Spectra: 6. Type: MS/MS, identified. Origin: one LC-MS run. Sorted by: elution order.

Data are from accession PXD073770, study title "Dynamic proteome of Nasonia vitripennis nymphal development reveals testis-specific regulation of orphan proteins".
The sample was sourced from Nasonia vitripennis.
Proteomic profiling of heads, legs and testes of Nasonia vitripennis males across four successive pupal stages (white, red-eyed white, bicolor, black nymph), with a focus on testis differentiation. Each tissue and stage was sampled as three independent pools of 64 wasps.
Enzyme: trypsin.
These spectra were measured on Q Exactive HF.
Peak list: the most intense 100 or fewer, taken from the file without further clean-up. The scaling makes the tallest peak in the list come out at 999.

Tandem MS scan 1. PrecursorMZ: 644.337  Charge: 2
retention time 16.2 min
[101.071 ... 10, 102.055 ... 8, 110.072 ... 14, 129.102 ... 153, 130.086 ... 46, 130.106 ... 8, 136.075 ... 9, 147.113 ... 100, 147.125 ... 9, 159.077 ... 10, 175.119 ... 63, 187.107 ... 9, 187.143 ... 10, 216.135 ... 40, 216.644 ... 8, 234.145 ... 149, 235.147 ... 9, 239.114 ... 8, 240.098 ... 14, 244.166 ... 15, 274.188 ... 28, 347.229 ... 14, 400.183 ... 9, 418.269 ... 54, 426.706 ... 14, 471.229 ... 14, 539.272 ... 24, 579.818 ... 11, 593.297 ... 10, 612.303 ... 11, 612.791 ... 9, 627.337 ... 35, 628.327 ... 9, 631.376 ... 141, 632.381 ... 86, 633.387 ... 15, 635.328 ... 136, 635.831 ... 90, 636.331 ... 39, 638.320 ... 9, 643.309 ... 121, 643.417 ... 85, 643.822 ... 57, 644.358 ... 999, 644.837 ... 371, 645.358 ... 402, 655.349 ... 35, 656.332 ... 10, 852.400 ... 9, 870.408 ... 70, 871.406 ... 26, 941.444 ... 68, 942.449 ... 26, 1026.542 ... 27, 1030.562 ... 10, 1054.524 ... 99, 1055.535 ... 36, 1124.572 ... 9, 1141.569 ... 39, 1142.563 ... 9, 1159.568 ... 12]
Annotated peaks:
imm(Q)	101.071
a1	102.055
y1-H2O	129.102
y1-NH3	130.086
y1-H2O 13C	130.106
y1	147.113
y2-H2O	216.135
y2	234.145
y2 13C	235.147
b2-H2O	240.098
y3	347.229
y4	418.269
b7-H2O++	426.706
b8++	471.229
y10++	579.818
prec-H2O++	635.328
prec-H2O++ 13C	635.831
prec-H2O++ 13C2	636.331
b7-H2O	852.400
b7	870.408
b7 13C	871.406
b8	941.444
b8 13C	942.449
a9	1026.542
y9	1030.562
b9	1054.524
b9 13C	1055.535
b10	1141.569
b10 13C	1142.563
Interpretation: EQQNRVDALSK
Confidence: near certain, 99%
PTMs: none; Protein: 26S proteasome non-ATPase regulatory subunit 1 (100114985, A0A7M7LUF2); Measured neutral mass: 1286.659 Da

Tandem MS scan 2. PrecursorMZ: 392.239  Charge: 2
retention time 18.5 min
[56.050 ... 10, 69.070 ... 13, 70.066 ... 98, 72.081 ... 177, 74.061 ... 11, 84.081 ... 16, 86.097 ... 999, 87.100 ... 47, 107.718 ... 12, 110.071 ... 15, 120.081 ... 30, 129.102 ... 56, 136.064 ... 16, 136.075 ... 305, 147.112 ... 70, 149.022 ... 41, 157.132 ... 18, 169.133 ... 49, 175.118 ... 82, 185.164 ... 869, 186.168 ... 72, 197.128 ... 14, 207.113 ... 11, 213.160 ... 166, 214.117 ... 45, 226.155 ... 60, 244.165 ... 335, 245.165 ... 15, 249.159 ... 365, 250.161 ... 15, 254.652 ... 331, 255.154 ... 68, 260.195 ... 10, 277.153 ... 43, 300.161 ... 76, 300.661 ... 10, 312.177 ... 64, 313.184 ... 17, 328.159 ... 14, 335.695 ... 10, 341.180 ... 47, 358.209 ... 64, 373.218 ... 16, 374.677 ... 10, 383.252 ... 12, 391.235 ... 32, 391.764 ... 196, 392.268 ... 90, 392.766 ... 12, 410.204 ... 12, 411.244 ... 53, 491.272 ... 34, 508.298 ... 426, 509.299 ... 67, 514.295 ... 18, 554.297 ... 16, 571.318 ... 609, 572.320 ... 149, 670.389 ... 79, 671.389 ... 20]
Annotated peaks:
imm(P)	70.066
imm(V)	72.081
imm(K-NH3)	84.081
imm(L/I)	86.097
imm(L/I) 13C	87.100
y1-H2O	129.102
y1	147.112
a2	185.164
a2 13C	186.168
b2	213.160
int(VN)	214.117
y2-H2O	226.155
y2	244.165
int(VGGV)	313.184
int(GGVN)	328.159
y7++	335.695
y3-NH3	341.180
y3	358.209
y5	514.295
y6-NH3	554.297
y6	571.318
y6 13C	572.320
y7	670.389
y7 13C	671.389
Interpretation: IVGGVNPK
Confidence: near certain, 99%
PTMs: none; Protein: Succinate--CoA ligase [ADP/GDP-forming] subunit alpha, mitochondrial (A0A7M7IVN7); Measured neutral mass: 782.463 Da

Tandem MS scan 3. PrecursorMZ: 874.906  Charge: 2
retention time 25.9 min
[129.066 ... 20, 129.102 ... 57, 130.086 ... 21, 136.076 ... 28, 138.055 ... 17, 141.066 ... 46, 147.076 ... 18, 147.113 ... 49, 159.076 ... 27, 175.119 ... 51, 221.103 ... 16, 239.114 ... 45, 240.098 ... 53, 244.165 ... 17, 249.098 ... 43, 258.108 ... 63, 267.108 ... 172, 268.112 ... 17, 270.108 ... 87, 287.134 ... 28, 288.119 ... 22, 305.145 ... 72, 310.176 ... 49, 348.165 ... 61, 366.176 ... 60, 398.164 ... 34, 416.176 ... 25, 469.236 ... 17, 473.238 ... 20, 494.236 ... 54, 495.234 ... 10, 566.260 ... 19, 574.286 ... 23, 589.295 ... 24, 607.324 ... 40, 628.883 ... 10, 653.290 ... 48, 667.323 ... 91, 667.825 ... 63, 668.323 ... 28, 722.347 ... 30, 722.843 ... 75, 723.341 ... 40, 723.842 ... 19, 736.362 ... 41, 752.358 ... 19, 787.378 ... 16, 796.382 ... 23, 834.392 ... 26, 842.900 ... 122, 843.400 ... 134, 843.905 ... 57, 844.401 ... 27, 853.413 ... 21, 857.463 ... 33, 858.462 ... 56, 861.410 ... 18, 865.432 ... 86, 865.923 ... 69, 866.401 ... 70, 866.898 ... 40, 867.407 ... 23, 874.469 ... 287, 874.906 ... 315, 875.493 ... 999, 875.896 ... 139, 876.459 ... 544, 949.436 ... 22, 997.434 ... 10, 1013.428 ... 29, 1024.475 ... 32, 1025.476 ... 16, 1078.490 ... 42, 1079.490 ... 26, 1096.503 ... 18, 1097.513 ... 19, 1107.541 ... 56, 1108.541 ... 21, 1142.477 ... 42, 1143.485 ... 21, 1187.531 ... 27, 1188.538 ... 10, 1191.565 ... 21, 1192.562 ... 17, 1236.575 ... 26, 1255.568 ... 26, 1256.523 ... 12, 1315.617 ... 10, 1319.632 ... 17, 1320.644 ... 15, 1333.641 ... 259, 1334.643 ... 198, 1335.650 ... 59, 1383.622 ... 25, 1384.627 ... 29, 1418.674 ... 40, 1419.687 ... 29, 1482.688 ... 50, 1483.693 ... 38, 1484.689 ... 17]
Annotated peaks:
y1-H2O	129.102
y1-NH3	130.086
y1	147.113
a2	239.114
b2-H2O	249.098
b2	267.108
b2 13C	268.112
b3-H2O	348.165
b3	366.176
b4	494.236
y5	566.260
y6-CH4SO	589.295
b5	607.324
y6	653.290
b6	736.362
y7	752.358
prec-CH4SO++	842.900
prec-CH4SO++ 13C	843.400
prec-CH4SO++ 13C2	843.905
prec-CH4SO++ 13C3	844.401
y8	853.413
y9-CH4SO	949.436
b8	997.434
y9	1013.428
b9-H2O	1078.490
b9-H2O 13C	1079.490
b9	1096.503
b9 13C	1097.513
y10	1142.477
y10 13C	1143.485
y11-CH4SO	1191.565
y11-CH4SO 13C	1192.562
y11	1255.568
y12	1383.622
b12	1384.627
y13	1482.688
y13 13C	1483.693
y13 13C2	1484.689
Interpretation: HEVQLEC(+57.02)TVSSNM(+15.99)AK
Confidence: very likely, 90%
PTMs: carbamidomethylation on C7 and oxidation on M13; Measured neutral mass: 1747.797 Da
Likely interfering peptide: GTEQPEGGKYQTYYK [z=2] - b2 159.076, b3 288.119, y2 310.176, b4 416.176, y3 473.238, y4 574.286, y9 1107.541, y11 1333.641

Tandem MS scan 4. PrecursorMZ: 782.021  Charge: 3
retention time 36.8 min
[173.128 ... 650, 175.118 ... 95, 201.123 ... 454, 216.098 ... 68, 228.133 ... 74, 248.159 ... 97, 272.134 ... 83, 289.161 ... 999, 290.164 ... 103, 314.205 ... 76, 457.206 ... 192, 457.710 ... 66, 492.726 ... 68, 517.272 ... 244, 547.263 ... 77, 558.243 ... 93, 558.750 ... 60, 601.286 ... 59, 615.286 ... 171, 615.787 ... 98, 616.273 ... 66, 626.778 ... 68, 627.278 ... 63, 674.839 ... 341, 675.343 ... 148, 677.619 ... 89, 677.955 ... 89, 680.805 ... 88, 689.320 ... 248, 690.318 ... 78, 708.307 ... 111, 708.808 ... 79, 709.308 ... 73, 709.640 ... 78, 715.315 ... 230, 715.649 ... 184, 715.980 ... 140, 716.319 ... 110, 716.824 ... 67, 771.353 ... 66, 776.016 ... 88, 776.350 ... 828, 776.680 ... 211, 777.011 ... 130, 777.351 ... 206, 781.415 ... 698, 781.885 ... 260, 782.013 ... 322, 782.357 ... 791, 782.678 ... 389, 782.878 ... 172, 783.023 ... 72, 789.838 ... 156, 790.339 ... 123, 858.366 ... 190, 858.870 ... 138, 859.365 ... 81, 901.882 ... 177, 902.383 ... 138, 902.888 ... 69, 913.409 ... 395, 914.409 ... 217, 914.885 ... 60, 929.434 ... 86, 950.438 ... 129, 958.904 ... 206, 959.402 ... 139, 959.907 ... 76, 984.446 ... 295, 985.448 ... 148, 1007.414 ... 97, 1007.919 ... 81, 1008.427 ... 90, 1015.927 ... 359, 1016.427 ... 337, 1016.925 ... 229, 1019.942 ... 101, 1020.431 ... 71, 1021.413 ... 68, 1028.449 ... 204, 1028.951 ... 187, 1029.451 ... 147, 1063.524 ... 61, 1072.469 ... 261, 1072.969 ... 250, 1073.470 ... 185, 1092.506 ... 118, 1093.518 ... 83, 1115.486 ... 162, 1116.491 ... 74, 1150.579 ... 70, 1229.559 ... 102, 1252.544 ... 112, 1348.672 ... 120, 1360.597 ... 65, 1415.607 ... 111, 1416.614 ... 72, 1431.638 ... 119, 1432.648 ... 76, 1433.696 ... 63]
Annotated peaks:
a2	173.128
y1	175.118
b2	201.123
int(LN)	228.133
y2-NH3	272.134
y2	289.161
y2 13C	290.164
b3	314.205
y8++	457.206
y8++ 13C	457.710
y9++	492.726
y4	517.272
y10++	558.243
y10++ 13C	558.750
b10++	615.286
b10++ 13C	615.787
y11++	626.778
y11++ 13C	627.278
y17+++	677.619
y17+++ 13C	677.955
b11++	680.805
y6	689.320
y6 13C	690.318
y12++	708.307
y12++ 13C	708.808
y12++ 13C2	709.308
y18+++	715.315
y18+++ 13C	715.649
y18+++ 13C2	715.980
y18+++ 13C3	716.319
prec-H2O+++	776.016
y7	776.350
y7 13C	777.351
y13++	789.838
y13++ 13C	790.339
y14++	858.366
y14++ 13C	858.870
y14++ 13C2	859.365
y15++	901.882
y15++ 13C	902.383
y15++ 13C2	902.888
y8	913.409
y8 13C	914.409
y16++	958.904
y16++ 13C	959.402
y16++ 13C2	959.907
y9	984.446
y9 13C	985.448
y17-NH3++	1007.414
y17-NH3++ 13C	1007.919
y17-NH3++ 13C2	1008.427
y17++	1015.927
y17++ 13C	1016.427
y17++ 13C2	1016.925
b18-NH3++	1019.942
b18++	1028.449
b18++ 13C	1028.951
b18++ 13C2	1029.451
y18++	1072.469
y18++ 13C	1072.969
y18++ 13C2	1073.470
b9	1092.506
b9 13C	1093.518
y10	1115.486
y10 13C	1116.491
b10	1229.559
y11	1252.544
b11	1360.597
y12	1415.607
y12 13C	1416.614
b12	1431.638
b12 13C	1432.648
Interpretation: SLLNNSHYYHMAHSGDLDNR
Confidence: near certain, 99%
PTMs: none; Protein: Dihydrolipoyl dehydrogenase (A0A7M7G3F1); Measured neutral mass: 2343.041 Da

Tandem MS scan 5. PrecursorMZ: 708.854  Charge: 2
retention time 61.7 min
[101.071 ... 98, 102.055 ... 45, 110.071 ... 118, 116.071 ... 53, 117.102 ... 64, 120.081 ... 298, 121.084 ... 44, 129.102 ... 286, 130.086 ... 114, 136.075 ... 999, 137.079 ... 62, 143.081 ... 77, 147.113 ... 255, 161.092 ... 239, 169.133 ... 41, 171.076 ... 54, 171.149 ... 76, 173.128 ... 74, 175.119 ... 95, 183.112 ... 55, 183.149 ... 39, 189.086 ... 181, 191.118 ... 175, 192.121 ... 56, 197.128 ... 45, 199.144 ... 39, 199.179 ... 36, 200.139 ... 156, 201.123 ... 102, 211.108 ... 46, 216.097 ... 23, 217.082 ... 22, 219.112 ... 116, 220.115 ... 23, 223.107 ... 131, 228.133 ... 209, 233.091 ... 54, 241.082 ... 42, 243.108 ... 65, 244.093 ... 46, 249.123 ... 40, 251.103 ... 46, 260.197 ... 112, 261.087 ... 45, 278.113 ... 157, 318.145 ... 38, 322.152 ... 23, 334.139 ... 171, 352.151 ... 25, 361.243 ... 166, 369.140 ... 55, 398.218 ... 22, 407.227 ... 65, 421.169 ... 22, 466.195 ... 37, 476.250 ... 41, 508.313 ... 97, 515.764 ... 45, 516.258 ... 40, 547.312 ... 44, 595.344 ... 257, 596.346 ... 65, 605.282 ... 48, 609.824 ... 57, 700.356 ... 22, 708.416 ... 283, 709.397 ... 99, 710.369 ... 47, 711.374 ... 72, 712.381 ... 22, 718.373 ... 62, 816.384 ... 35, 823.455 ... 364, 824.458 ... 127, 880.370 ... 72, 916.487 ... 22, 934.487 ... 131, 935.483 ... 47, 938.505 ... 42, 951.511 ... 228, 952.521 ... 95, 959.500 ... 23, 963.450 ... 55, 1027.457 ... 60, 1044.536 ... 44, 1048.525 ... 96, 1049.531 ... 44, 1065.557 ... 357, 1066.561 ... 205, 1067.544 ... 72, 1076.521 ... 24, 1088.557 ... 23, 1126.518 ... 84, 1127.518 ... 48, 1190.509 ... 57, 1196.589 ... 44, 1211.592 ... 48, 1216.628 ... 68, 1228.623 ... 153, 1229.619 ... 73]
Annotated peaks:
imm(Q)	101.071
imm(F)	120.081
imm(F) 13C	121.084
y1-H2O	129.102
y1-NH3	130.086
imm(Y)	136.075
imm(Y) 13C	137.079
y1	147.113
a2	161.092
b2-H2O	171.076
int(LS-CO)	173.128
int(LS-H2O)	183.112
b2	189.086
int(LS)	201.123
int(QD-CO)	216.097
int(SY-CO)	223.107
int(SY-H2O)	233.091
int(NQ)	243.108
int(QD)	244.093
int(FT)	249.123
int(SY)	251.103
y2	260.197
int(YN)	278.113
b3-H2O	334.139
b3	352.151
y3	361.243
b4	466.195
y4	508.313
y5	595.344
y5 13C	596.346
y7	823.455
y7 13C	824.458
y8-NH3	934.487
y8-NH3 13C	935.483
y8	951.511
y8 13C	952.521
y9-NH3	1048.525
y9-NH3 13C	1049.531
y9	1065.557
y9 13C	1066.561
y10-NH3	1211.592
y10	1228.623
y10 13C	1229.619
Interpretation: TSYNQDLSFTLK
Confidence: near certain, 99%
PTMs: none; Protein: Laminin subunit gamma-1 (A0A7M7G9M7); Measured neutral mass: 1415.693 Da

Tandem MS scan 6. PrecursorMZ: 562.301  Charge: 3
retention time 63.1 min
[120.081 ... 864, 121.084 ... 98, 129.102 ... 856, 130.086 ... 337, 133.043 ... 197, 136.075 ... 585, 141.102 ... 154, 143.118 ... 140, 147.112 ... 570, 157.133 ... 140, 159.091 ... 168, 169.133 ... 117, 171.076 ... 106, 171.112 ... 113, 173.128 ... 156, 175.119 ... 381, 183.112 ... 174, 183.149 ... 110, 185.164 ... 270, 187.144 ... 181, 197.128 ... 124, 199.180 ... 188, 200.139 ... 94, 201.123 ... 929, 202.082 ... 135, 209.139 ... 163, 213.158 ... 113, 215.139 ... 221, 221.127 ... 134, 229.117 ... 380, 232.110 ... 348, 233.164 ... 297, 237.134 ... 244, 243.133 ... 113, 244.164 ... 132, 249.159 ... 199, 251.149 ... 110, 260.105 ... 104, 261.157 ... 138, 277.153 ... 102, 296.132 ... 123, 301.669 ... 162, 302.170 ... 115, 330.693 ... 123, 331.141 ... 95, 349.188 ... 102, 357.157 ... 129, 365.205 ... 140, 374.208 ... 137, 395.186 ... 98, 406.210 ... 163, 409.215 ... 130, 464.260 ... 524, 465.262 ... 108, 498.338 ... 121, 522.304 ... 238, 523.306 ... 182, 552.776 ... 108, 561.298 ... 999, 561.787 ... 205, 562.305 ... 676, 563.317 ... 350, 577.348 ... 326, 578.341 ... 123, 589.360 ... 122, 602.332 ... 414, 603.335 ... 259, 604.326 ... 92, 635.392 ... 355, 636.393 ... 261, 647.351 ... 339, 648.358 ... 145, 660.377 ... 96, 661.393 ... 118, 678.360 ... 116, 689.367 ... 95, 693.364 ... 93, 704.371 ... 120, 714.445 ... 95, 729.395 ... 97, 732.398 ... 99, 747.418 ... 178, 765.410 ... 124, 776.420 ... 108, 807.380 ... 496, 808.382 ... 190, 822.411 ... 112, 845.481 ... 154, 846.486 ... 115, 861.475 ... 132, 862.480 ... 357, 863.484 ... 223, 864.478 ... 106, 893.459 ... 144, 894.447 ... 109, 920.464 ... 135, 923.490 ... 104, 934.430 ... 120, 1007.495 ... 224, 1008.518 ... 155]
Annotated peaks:
y1-H2O	129.102
y1-NH3	130.086
imm(C(cam))	133.043
y1	147.112
a2	209.139
b2	237.134
int(ITS)	302.170
b6-H2O++	330.693
int(LC(+57.02)G)	331.141
y3	349.188
b7-H2O++	374.208
b4	464.260
b4 13C	465.262
b5	577.348
y6	647.351
y6 13C	648.358
b6-H2O	660.377
b13++	704.371
b7-H2O	747.418
y14-H2O++	765.410
y7	807.380
y7 13C	808.382
b8-NH3	861.475
y8	920.464
y9	1007.495
Interpretation: HVINITSLC(+57.02)GIQAMK
Confidence: near certain, 99%
PTMs: carbamidomethylation on C9; Protein: Sepiapterin reductase (A0A7M7GBY9); Measured neutral mass: 1683.881 Da
Likely interfering peptide: TGHLLLIDDTPVC(+57.02)VK [z=3] - b3 296.132, y3 406.210, b4 409.215, b5 522.304, y5 602.332